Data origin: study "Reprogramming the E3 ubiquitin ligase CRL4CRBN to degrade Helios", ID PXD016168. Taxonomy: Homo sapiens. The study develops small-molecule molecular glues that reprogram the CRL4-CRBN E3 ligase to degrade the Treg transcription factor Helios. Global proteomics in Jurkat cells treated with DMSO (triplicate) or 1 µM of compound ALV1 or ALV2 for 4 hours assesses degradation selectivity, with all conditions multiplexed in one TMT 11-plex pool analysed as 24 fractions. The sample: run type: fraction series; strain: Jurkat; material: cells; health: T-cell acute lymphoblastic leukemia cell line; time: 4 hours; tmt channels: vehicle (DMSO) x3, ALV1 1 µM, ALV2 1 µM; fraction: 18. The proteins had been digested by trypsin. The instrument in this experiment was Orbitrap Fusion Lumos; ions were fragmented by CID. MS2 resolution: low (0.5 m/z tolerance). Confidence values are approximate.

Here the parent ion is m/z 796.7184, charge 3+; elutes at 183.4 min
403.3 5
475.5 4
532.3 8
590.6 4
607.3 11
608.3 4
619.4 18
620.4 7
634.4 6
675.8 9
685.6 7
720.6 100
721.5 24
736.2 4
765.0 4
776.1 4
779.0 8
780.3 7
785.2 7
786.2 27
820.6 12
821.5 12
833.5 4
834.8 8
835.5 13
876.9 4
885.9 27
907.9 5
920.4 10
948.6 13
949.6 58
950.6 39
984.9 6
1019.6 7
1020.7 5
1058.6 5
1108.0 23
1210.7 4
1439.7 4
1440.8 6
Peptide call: (tmt)-FWASVEPYC(cam)ADITSEEVR
ID confidence: near certain
Mods: a TMT 6/10/11-plex tag on the N-terminus and carbamidomethylation on C9
Molecular formula: C104[13C]4H159N24[15N]O34S
Bonds covered: 10 of 17
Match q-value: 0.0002
From protein: Transcriptional adapter 3 (TADA3, O75528)
Location: 154-171
Marked peaks:
- 720.6: y12^2
- 949.6: b6
- 950.6: b6 M+1
- 885.9: b13^2
- 619.4: y5
- 948.6: y8
- 820.6: b5
- 920.4: b14-H2O^2 or b14-NH3^2
- 532.3: y4
- 1019.6: y9
- 685.6: b9^2
- 620.4: y5 M+1
- 785.2: y13^2
- 634.4: b3
- 1440.8: b10
- 1020.7: y9 M+1
- 403.3: y3
- 833.5: y7
- 776.1: y13-H2O^2
- 1439.7: y12
- 590.6: y10^2